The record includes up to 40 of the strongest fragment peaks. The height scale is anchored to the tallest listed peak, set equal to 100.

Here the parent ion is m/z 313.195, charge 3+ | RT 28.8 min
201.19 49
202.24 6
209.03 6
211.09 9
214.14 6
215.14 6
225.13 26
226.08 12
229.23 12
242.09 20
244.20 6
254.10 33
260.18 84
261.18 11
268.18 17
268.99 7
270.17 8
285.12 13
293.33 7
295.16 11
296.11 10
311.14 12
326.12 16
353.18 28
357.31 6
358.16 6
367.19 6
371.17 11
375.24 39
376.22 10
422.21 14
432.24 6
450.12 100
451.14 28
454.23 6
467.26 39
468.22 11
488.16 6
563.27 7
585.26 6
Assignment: E[-18.0106]LKPIDIK (very likely, 85%)
Elemental formula: C44H76N10O12 | Theoretical neutral mass: 936.5644 Da | Explained intensity: 48% | Organism: Bacillus subtilis | Neutral mass: 936.563 Da | Order not shown by the fragments: E1-L2, I7-K8
Fragment ions: {"b2": 225.13, "y2": 260.18, "y5++": 293.33, "b3": 353.18, "y3": 375.24, "y3 isotope": 376.22, "b4-H2O": 432.24, "b4": 450.12, "b4 isotope": 451.14, "y4": 488.16, "b5": 563.27, "y5": 585.26}

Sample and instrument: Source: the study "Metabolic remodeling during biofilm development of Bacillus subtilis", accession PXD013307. Sample: Bacillus subtilis subsp. subtilis NCIB 3610 = ATCC 6051 = DSM 10. Sample conditions: strain: NCIB 3610; material: pellicle biofilm cells; time: 32 h. The proteins underwent trypsin digestion. Fragmentation mode: HCD. Fragment m/z values are accurate only to about 0.5.